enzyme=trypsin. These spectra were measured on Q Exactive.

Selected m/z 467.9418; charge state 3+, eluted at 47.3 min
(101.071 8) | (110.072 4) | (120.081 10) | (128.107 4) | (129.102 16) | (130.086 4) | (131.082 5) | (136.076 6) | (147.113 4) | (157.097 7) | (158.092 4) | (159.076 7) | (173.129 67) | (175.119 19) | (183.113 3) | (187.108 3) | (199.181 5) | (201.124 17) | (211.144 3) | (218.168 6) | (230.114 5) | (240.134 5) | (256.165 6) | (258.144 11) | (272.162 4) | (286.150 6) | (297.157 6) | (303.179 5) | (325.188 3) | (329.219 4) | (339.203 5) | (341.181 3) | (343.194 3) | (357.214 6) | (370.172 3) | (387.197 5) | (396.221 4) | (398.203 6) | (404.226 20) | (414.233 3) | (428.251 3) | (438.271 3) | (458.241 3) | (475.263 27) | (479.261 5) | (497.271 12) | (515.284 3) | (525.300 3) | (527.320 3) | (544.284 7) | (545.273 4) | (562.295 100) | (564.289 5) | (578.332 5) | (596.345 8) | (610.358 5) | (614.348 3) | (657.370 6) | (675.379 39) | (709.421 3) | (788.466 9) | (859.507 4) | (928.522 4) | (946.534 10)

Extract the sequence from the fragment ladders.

Precursor: m/z 467.9418; charge: 3+; neutral mass: 1400.804 Da.

Here is the y series, read from the C-terminus and starting from water plus a proton (19.018):
y1 175.119: +156.101 = R
y2 303.179: +128.060 = Q
y3 404.226: +101.047 = T
y4 475.263: +71.037 = A
y5 562.295: +87.032 = S
y6 675.379: +113.084 = L/I
y7 788.466: +113.087 = L/I
y8 859.507: +71.041 = A
y9 946.534: +87.027 = S
What is left from the last y ion to MH+: 455.28 = residues not identified by this step

Starting from a proton (1.007), the b series reads from the N-terminus:
b2 201.124: +200.117 = maybe L/I + S, or T + V; order not shown
b3 258.144: +57.020 = G
b4 357.214: +99.070 = V
b? 614.348: +257.134 = maybe A + W, or E + K, or R + T; order not shown

Joining the ladders at b 357.214 and y 946.534: 99.07 = V

So far the sequence reads {200.117}GVVSALLSATQR, with masses in place of the unread parts. L is written for L/I.

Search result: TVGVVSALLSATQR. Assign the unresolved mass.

TV weighs 200.116, for the gap of 200.117.
The whole peptide comes to 1400.799 Da, against 1400.804 measured.

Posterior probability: 99%
Peak identities: 101.071 = imm. Q | 129.102 = int(VG-28) | 131.082 = int(SA-28) | 157.097 = int(VG) | 158.092 = y1-17 | 159.076 = int(SA) | 173.129 = a2 | 175.119 = y1 | 183.113 = b2-18 | 187.108 = int(VS) | 201.124 = b2 | 230.114 = int(TQ) | 240.134 = b3-18 | 256.165 = int(VGV) | 258.144 = b3 | 272.162 = int(SAL) | 286.150 = y2-17 | 303.179 = y2 | 329.219 = a4 | 339.203 = b4-18 | 357.214 = b4 | 387.197 = y3-17 | 404.226 = y3 | 438.271 = b5-18 | 458.241 = y4-17 | 475.263 = y4 | 525.300 = b6-18 | 544.284 = y5-18 | 545.273 = y5-17 | 562.295 = y5 | 596.345 = b7-18 | 614.348 = b7 | 657.370 = y6-18 | 675.379 = y6 | 709.421 = b8-18 | 788.466 = y7 | 859.507 = y8 | 928.522 = y9-18 | 946.534 = y9